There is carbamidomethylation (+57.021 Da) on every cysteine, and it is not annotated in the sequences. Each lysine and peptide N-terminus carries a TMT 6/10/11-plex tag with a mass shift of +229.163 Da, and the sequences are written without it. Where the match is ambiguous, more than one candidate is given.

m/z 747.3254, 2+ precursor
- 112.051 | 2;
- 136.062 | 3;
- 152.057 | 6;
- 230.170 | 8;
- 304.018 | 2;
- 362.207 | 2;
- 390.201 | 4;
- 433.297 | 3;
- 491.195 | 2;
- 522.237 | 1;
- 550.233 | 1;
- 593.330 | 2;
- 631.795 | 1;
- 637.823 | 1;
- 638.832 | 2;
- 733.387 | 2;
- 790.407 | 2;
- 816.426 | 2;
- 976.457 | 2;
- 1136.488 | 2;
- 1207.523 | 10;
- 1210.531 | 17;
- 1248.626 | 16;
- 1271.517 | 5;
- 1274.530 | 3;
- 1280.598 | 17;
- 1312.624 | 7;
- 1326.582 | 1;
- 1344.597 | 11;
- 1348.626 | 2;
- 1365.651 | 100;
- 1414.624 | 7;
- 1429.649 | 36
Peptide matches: {"CCM(+15.99)GM(+15.99)CGK": 0.90}
Chemical formula: C51[13C]8H102N14[15N]2O18S5
Theoretical neutral mass: 1492.6371 Da
Intensity explained: 9%
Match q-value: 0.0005
Species: Homo sapiens
Observed mass: 1492.636 Da
Peak labels: 433.297 [y2], 593.330 [y3], 390.201 [b1], 550.233 [b2], 733.387 [y5-CH4SO], 362.207 [a1], 522.237 [a2], 230.170 [whole tag]

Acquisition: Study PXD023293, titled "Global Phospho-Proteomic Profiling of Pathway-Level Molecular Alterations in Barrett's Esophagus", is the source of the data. The sample was prepared from Homo sapiens. Digestion protease: trypsin. Acquisition instrument: Q Exactive HF-X. Fragments with a clear isotope pattern were recalculated as singly charged ions.